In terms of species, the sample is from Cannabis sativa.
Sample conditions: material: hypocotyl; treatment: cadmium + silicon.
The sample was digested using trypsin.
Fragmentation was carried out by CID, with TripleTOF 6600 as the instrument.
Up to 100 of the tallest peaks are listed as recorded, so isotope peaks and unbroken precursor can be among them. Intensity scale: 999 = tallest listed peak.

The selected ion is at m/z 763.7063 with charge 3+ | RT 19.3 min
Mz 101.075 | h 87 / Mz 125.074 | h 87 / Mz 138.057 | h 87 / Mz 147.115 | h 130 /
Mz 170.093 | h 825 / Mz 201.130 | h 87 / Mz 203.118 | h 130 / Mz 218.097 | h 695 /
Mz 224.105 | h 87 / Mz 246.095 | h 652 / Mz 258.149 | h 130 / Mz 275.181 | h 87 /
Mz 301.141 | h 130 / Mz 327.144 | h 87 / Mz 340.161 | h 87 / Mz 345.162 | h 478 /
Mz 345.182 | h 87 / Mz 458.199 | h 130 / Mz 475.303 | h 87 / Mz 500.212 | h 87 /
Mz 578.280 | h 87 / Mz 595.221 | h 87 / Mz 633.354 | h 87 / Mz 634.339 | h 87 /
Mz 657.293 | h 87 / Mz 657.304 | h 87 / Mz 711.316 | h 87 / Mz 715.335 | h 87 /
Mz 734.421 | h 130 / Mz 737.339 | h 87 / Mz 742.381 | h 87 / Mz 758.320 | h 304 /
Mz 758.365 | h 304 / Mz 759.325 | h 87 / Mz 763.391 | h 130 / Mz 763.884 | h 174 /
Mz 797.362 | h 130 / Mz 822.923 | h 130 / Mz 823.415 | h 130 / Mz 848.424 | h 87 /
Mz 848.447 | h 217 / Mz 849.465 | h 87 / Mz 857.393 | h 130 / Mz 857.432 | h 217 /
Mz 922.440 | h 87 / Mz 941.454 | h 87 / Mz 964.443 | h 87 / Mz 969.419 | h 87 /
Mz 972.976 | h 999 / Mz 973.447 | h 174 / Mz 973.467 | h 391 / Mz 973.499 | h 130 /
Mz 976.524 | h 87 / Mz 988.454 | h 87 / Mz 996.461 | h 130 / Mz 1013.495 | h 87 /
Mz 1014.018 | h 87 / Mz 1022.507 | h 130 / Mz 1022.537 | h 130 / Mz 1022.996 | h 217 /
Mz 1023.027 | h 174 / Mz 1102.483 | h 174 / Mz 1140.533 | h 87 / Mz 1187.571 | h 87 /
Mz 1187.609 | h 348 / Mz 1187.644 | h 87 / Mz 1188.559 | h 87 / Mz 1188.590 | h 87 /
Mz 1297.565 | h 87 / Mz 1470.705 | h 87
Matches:
* NMVTAQGREDPNQNTGTSIQK (0.90)
Mods: none
Monoisotopic mass: 2288.0815 Da
Mass error: +6.8 ppm
Share of listed intensity explained: 45%
Bond coverage: 10 of 20
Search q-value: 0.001
Observed mass: 2288.097 Da
Marked peaks: 147.115 is y1 | 218.097 is a2 | 246.095 is b2 | 258.149 is y2-NH3 | 327.144 is b3-H2O | 340.161 is internal PNQ | 345.162 is b3 | 458.199 is internal GRED | 500.212 is b5-NH3 | 633.354 is y6 | 657.304 is b12(2+) | 734.421 is y7 | 848.447 is y8 | 857.393 is b16(2+) | 922.440 is y17(2+) | 964.443 is y18-NH3(2+) | 972.976 is y18(2+) | 976.524 is y9 | 1013.495 is y19-H2O(2+) | 1014.018 is y19-NH3(2+) | 1022.507 is y19(2+) | 1102.483 is b10 | 1187.609 is y11